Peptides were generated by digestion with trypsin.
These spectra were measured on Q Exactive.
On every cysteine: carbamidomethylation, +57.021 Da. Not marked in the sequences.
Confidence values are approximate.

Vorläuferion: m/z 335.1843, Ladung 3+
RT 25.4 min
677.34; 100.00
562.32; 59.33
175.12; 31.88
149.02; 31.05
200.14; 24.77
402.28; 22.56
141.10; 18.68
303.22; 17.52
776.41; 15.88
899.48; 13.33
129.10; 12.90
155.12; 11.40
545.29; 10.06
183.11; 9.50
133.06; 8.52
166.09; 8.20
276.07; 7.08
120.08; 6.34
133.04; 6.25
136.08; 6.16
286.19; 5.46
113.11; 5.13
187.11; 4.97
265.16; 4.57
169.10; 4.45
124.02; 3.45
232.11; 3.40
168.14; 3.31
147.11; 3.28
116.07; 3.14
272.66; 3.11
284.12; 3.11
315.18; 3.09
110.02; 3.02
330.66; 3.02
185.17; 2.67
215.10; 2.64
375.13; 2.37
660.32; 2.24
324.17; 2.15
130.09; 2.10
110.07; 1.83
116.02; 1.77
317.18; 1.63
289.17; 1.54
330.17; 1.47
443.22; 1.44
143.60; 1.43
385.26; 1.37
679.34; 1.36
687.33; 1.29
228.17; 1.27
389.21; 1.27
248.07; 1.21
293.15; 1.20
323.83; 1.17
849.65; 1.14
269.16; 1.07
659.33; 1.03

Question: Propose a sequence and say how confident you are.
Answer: NIVDCVKR
Estimated confidence: 99%
Other candidates: none

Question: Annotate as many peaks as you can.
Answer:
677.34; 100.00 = y5
562.32; 59.33 = y4
175.12; 31.88 = y1
149.02; 31.05 = none
200.14; 24.77 = a2
402.28; 22.56 = y3
141.10; 18.68 = none
303.22; 17.52 = y2
776.41; 15.88 = y6
899.48; 13.33 = none
129.10; 12.90 = none
155.12; 11.40 = none
545.29; 10.06 = y4-NH3
183.11; 9.50 = none
133.06; 8.52 = none
166.09; 8.20 = none
276.07; 7.08 = int DC
120.08; 6.34 = none
133.04; 6.25 = immonium C(cam)
136.08; 6.16 = none
286.19; 5.46 = y2-NH3
113.11; 5.13 = none
187.11; 4.97 = int VD-CO
265.16; 4.57 = none
169.10; 4.45 = none
124.02; 3.45 = none
232.11; 3.40 = none
168.14; 3.31 = none
147.11; 3.28 = none
116.07; 3.14 = none
272.66; 3.11 = none
284.12; 3.11 = none
315.18; 3.09 = none
110.02; 3.02 = none
330.66; 3.02 = y5-NH3(2+)
185.17; 2.67 = none
215.10; 2.64 = int VD
375.13; 2.37 = int VDC
660.32; 2.24 = y5-NH3
324.17; 2.15 = none
130.09; 2.10 = none
110.07; 1.83 = none
116.02; 1.77 = none
317.18; 1.63 = none
289.17; 1.54 = none
330.17; 1.47 = y5-H2O(2+)
443.22; 1.44 = none
143.60; 1.43 = y2-NH3(2+)
385.26; 1.37 = y3-NH3
679.34; 1.36 = none
687.33; 1.29 = none
228.17; 1.27 = int VK
389.21; 1.27 = none
248.07; 1.21 = int DC-CO
293.15; 1.20 = none
323.83; 1.17 = none
849.65; 1.14 = none
269.16; 1.07 = none
659.33; 1.03 = y5-H2O

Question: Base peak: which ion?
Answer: The signal at m/z 677.34 corresponds to y5, namely the last 5 residues (DCVKR), charge 1+.